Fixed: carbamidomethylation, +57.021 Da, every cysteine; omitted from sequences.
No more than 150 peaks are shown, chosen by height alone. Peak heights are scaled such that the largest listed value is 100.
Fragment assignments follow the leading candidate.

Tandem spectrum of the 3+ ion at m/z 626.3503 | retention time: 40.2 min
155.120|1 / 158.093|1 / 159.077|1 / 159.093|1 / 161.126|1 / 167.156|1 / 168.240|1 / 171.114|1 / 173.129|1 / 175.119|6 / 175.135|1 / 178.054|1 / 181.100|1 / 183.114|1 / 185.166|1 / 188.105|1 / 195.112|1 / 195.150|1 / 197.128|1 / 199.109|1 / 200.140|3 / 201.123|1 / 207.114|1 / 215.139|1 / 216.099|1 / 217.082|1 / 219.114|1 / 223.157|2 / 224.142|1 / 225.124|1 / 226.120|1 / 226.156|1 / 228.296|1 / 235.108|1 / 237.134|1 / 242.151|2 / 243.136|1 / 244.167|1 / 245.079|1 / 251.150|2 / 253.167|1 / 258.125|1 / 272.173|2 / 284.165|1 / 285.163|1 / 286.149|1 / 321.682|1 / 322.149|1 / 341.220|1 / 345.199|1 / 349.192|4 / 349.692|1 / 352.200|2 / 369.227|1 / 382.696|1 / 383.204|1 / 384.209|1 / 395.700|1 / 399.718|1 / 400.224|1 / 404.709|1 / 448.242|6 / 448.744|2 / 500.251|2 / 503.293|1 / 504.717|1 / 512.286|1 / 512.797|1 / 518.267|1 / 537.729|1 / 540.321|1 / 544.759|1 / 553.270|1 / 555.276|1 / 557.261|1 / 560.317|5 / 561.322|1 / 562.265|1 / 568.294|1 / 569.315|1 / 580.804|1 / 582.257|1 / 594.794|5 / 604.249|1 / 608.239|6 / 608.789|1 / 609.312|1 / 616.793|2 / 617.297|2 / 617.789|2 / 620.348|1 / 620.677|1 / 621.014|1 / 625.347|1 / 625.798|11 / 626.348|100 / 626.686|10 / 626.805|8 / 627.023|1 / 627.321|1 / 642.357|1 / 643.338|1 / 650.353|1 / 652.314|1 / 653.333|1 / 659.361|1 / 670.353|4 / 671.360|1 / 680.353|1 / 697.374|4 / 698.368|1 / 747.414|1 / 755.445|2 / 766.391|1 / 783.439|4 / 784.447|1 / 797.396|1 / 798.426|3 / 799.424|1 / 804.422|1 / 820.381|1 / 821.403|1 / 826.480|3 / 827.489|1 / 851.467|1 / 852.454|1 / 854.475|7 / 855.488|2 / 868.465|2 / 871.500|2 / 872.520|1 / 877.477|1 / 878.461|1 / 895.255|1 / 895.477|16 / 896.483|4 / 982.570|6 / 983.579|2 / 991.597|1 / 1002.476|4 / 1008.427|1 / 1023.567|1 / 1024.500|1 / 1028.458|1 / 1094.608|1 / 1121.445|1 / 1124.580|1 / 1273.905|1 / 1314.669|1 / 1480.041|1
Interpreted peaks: 175.12 y1; 503.29 y4; 560.32 y5; 697.37 y6; 349.19 y6 2+; 798.43 y7; 399.72 y7 2+; 895.48 y8; 448.24 y8 2+; 1023.57 y9; 512.29 y9 2+; 1094.61 y10; 804.42 y15 2+; 500.25 b4; 557.26 b5; 670.35 b6; 783.44 b7; 854.48 b8; 982.57 b9; 540.32 b10 2+; 659.36 b12 2+; 158.09 y1-NH3; 680.35 y6-NH3; 877.48 y8-H2O; 878.46 y8-NH3; 253.17 b2-NH3; 653.33 b6-NH3; 642.36 a6; 755.45 a7; 826.48 a8; 620.35 p-H2O 3+; 626.35 p 3+; 171.11 int GL; 173.13 int TV-CO; 183.11 int TV-H2O; 199.11 int PT; 200.14 int AK; 201.12 int TV; 226.16 int KP; 349.69 y6 2+ iso1; 448.74 y8 2+ iso1; 561.32 y5 iso1; 620.68 p-H2O 3+ iso1; 621.01 p-H2O 3+ iso2; 626.69 p 3+ iso1; 627.02 p 3+ iso2; 671.36 b6 iso1; 784.45 b7 iso1; 799.42 y7 iso1; 827.49 a8 iso1; 896.48 y8 iso1; 983.58 b9 iso1
Match: LRDN(deam)GLLAKPTHGQTVR, 0.98
Modifications: deamidation on N4
Elemental formula: C80H137N27O25
Precursor error: +0.6 ppm
Share of listed intensity explained: 67%
Backbone bonds with an ion: 12 of 16
Protein: Ornithine aminotransferase (101738901, A0A8R2ASW3)
Observed mass: 1876.029 Da
Order not fixed by the main ion series: L1-R2, D3-N4, Q14-V16

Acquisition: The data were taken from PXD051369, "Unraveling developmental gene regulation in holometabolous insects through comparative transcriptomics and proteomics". The sample derives from Bombyx mori. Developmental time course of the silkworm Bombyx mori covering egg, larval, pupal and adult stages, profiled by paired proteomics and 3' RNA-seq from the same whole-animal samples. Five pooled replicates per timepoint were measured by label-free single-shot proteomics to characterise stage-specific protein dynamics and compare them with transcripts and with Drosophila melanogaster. Conditions of this sample: material: whole animal; time: pupa, day 3 post-pupation; stage: pupa. Enzyme used for proteolysis: trypsin. The instrument was Orbitrap Exploris 480, and the fragmentation method was HCD.